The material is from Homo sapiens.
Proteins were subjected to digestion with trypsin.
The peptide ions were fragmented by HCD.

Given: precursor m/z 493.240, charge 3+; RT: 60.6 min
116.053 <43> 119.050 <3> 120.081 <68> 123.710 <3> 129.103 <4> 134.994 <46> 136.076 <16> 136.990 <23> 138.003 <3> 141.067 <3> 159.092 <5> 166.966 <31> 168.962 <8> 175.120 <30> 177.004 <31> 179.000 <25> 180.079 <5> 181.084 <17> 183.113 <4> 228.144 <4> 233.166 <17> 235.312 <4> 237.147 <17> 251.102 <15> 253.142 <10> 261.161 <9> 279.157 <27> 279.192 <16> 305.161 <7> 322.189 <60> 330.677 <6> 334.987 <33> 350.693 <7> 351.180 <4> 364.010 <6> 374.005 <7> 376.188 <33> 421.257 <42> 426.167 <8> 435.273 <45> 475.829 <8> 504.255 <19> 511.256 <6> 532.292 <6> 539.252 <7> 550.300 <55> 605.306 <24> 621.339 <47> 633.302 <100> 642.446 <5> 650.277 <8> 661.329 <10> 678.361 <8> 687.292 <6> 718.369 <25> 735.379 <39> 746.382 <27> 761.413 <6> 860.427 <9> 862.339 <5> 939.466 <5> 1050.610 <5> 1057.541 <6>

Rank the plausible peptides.
LFDYFNQEVFR [90%]

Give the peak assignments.
175.120 [y1]; 322.189 [y2]; 421.257 [y3]; 550.300 [y4]; 678.361 [y5]; 939.466 [y7]; 261.161 [b2]; 376.188 [b3]; 539.252 [b4]; 305.161 [y2-NH3]; 532.292 [y4-H2O]; 661.329 [y5-NH3]; 330.677 [y5-H2O²⁺]; 233.166 [a2]; 511.256 [a4]; 426.167 [int(FDY)]; 120.081 [imm. F]; 136.076 [imm. Y]